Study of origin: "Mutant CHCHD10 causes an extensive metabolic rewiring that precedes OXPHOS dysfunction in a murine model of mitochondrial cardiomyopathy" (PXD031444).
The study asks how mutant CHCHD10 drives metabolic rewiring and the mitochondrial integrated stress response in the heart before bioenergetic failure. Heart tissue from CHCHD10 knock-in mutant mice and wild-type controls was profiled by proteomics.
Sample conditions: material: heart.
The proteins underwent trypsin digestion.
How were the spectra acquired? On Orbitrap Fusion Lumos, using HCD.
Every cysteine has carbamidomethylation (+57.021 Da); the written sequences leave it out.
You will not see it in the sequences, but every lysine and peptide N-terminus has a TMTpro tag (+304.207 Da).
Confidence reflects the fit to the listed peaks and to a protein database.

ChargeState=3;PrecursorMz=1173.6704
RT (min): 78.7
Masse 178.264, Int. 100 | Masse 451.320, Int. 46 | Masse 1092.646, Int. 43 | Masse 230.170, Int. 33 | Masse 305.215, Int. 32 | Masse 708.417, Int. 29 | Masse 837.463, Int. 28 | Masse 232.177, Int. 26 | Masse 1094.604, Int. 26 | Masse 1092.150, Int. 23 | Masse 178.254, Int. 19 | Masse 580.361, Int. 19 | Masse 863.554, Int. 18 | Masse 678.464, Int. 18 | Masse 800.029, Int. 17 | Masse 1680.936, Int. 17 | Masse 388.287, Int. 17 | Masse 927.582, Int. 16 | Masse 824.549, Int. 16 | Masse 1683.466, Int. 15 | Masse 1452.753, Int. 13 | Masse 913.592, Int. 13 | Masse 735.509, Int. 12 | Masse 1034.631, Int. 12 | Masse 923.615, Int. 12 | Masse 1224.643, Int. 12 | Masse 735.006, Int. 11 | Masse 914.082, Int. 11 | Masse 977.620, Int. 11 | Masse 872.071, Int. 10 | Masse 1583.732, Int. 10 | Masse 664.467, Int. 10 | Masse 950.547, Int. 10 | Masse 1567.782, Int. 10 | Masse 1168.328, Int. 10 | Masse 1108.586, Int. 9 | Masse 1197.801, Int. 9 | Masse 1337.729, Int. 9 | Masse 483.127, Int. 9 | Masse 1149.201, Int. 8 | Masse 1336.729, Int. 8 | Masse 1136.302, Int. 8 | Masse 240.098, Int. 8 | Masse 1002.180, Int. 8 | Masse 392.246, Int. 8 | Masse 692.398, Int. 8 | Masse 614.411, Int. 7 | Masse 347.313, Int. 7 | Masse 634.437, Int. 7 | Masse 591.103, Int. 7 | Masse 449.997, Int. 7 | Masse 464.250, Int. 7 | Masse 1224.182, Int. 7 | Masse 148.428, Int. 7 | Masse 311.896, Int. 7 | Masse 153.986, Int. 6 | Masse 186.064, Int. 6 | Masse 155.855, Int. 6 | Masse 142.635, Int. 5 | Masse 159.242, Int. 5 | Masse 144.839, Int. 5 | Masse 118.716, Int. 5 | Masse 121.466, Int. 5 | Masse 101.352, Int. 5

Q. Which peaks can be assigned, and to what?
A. 451.320 -> y1, 580.361 -> y2, 708.417 -> y3, 837.463 -> y4, 950.547 -> y5, 1094.604 -> y7, 1336.729 -> y9, 392.246 -> b1, 824.549 -> b2, 923.615 -> b3, 678.464 -> b4^2, 735.006 -> b5^2, 863.554 -> b7^2, 927.582 -> b8^2, 1034.631 -> b10^2, 1092.150 -> b11^2, 305.215 -> whole tag, 735.509 -> b5^2 iso1, 1092.646 -> b11^2 iso1, 1337.729 -> y9 iso1

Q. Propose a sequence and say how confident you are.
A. SKVKLEQQVDDLEGSLEQEK (firm)

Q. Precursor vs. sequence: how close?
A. Calc. m/z 1173.6735, error -2.6 ppm.

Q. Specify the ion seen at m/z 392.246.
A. The m/z 392.246 peak is b1, meaning the first residue (S), charge 1+.